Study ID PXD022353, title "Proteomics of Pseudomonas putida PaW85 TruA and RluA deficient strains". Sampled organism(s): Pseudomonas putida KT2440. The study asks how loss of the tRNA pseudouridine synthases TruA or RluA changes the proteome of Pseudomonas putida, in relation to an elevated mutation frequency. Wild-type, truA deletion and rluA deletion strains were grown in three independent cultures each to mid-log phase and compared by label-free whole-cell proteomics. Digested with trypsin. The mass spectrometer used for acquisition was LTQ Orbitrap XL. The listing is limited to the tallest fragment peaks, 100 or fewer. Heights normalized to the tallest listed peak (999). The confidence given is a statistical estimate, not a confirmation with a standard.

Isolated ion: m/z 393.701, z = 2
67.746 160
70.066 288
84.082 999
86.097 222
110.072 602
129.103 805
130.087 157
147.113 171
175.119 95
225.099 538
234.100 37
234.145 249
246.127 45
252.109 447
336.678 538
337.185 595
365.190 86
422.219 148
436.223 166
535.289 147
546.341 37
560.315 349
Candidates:
1) GGHVAMSK 0.99
Explained intensity: 66%
Bond coverage: 6 of 7
Order not fixed by the main ion series: none
Peak assignments:
- 147.11: y1
- 234.15: y2
- 365.19: y3
- 436.22: y4
- 535.29: y5
- 336.68: y6++
- 252.11: b3
- 422.22: b5
- 129.10: y1-H2O
- 130.09: y1-NH3
- 234.10: b3-H2O
- 84.08: K-NH3 immonium
- 110.07: H immonium